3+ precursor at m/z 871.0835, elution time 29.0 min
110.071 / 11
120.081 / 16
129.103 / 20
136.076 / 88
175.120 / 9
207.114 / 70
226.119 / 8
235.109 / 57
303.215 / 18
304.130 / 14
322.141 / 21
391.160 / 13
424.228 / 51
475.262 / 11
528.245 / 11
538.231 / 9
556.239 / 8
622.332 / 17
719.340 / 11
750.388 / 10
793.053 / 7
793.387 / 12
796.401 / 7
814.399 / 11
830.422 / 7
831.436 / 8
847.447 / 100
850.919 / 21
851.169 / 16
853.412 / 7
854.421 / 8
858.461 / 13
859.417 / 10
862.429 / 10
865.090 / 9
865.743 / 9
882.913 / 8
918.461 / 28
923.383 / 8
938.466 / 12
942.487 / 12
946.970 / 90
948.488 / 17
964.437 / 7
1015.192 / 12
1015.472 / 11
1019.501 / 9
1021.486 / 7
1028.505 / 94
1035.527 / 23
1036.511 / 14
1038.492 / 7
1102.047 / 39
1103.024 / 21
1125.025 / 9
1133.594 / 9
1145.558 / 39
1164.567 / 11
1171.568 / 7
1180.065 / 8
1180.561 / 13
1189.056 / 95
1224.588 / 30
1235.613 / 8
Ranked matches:
  YASSFYGPFREAAESTPQFGDRK (0.99)
Modifications: none; Theoretical neutral mass: 2610.2139 Da; Precursor mass error: +5.6 ppm; Matched intensity: 81%; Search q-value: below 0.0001
Ions assigned: 847.447 (y7); 1189.056 (y21(2+)); 1028.505 (y18(2+)); 946.970 (y17(2+)); 136.076 (immonium Y); 207.114 (a2); 235.109 (b2); 424.228 (y7(2+)); 1145.558 (y20(2+)); 1102.047 (y19(2+)); 1224.588 (y22(2+)); 918.461 (y16(2+)); 1035.527 (y9); 322.141 (b3); 129.103 (y1-H2O); 303.215 (y2); 948.488 (y8); 622.332 (y5); 120.081 (immonium F); 304.130 (b3-H2O); 1180.561 (y21-NH3(2+)); 391.160 (b4-H2O); 938.466 (y17-NH3(2+)); 793.387 (y21(3+)+i); 528.245 (a5); 1164.567 (y10); 475.262 (y4); 750.388 (y6); 538.231 (b5-H2O); 1019.501 (y18-H2O(2+)); 865.090 (parent-H2O(3+)); 1235.613 (y11); 1180.065 (y21-H2O(2+)); 882.913 (b16(2+)); 556.239 (b5); 226.119 (internal PQ); 793.053 (y21(3+)); 796.401 (y14(2+)); 830.422 (y7-NH3)

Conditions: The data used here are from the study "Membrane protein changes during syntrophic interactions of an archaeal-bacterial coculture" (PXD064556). The study covers Nitratidesulfovibrio vulgaris str. Hildenborough and Methanococcus maripaludis S2. Sample details: material: whole cells; medium: CCMA medium, anaerobic, 37 °C; time: stationary phase. Digestion: trypsin. Peptides were fragmented with HCD and the spectra were recorded on Orbitrap Exploris 480.